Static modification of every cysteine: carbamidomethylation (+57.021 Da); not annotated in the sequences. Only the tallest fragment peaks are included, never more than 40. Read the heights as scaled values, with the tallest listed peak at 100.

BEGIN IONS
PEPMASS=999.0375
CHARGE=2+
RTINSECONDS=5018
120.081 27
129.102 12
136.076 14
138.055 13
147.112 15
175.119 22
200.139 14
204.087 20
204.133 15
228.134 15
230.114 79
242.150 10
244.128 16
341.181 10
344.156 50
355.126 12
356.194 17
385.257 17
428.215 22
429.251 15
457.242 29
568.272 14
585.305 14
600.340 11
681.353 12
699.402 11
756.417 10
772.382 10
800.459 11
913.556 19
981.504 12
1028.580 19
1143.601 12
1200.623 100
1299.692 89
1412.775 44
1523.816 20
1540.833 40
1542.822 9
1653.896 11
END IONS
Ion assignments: 175.119: y1 +R, 385.257: y3 +PL, 600.340: y5 +TN, 699.402: y6 +V, 800.459: y7 +T, 913.556: y8 +L, 1028.580: y9 +D, 1143.601: y10 +D, 1200.623: y11 +G, 1299.692: y12 +V, 1412.775: y13 +I, 1540.833: y14 +Q, 1653.896: y15 +I, 230.114: b2 +TQ, 344.156: b3 +N, 457.242: b4 +I, 585.305: b5 +Q, 1523.816: y14-NH3, 568.272: b5-NH3, 681.353: b6-NH3, 200.139: int NI-CO, 228.134: int NI, 242.150: int IQ, 356.194: int QNI
Assignment: TQNIQIVGDDLTVTNPLR (99%)
Elemental formula: C85H145N25O30; Backbone bonds with an ion: 14 of 17; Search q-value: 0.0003; Order not fixed by the main ion series: T1-Q2, T14-N15, P16-L17

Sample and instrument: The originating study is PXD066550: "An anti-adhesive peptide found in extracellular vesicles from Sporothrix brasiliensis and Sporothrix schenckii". Sample source (organism): Sporothrix sp. Cleaved with trypsin. Precursors were fragmented using HCD; instrument: Orbitrap Exploris 480.